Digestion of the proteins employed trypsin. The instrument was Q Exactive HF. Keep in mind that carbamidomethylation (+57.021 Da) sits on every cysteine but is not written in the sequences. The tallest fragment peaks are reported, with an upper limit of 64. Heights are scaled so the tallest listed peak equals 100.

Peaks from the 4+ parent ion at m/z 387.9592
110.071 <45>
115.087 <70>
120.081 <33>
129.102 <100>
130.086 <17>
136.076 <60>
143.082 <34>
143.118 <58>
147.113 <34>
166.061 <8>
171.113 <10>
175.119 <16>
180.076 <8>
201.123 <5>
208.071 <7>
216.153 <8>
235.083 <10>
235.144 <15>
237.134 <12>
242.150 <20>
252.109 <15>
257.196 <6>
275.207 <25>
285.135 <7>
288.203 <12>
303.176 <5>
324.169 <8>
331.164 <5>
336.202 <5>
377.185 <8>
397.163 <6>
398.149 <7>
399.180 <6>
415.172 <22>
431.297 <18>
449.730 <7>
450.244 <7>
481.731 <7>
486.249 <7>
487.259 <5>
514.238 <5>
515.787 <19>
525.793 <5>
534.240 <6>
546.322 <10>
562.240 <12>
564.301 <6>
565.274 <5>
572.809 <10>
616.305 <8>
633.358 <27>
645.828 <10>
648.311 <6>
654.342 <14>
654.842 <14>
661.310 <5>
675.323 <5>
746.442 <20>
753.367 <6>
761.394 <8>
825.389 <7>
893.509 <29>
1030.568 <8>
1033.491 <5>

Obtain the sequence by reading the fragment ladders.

The neutral mass calculated from the precursor m/z 387.9592 and charge 4+ is 1547.808 Da.

From a start of water plus a proton (19.018), the y ions read from the C-terminal end:
y1 147.113: +128.095 = K
y2 275.207: +128.094 = K
y 431.297: +156.090 = a gap consistent with R, or G + V
y 546.322: +115.025 = D
y 633.358: +87.036 = S
y 746.442: +113.084 = L/I
y 893.509: +147.067 = F
y 1030.568: +137.059 = H
From the final y ion to the full peptide (MH+): 518.25 = a gap, left open

Start at 1.007 (a proton) and follow the b series from the N-terminus:
b2 143.082: +142.075 = tentatively A + A
b3 242.150: +99.068 = V

The complement of y 1030.568 lies 277.10 from b 242.150: a gap consistent with N + Y

These steps get as far as [142.075 Da]V[277.10 Da]HFLSD[156.090 Da]KK, leaving the gaps open. L = Leu or Ile.

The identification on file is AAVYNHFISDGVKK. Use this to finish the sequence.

The gap of 142.075 is AA, calculated 142.074.
The gap of 277.10 is YN, calculated 277.106.
The gap of 156.090 is GV, calculated 156.090.
Peptide mass: 1547.810 Da (calculated).

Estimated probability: 99%
Explained peaks: [(110.071, "H immonium"), (115.087, "a2"), (120.081, "F immonium"), (129.102, "y1-H2O"), (130.086, "y1-NH3"), (136.076, "Y immonium"), (143.082, "b2"), (143.118, "int(AV-CO)"), (147.113, "y1"), (171.113, "int(AV)"), (201.123, "int(IS)"), (216.153, "y4 2+"), (242.150, "b3"), (252.109, "int(NH)"), (257.196, "y2-H2O"), (275.207, "y2"), (285.135, "int(HF)"), (377.185, "int(VYN)"), (399.180, "int(NHF)"), (415.172, "int(YNH)"), (431.297, "y4"), (449.730, "b8-H2O 2+"), (514.238, "int(VYNH)"), (515.787, "y9 2+"), (546.322, "y5"), (562.240, "int(YNHF)"), (564.301, "y10-NH3 2+"), (572.809, "y10 2+"), (633.358, "y6"), (645.828, "y11-NH3 2+"), (654.342, "y11 2+"), (654.842, "y11 2+ iso1"), (746.442, "y7"), (893.509, "y8"), (1030.568, "y9")]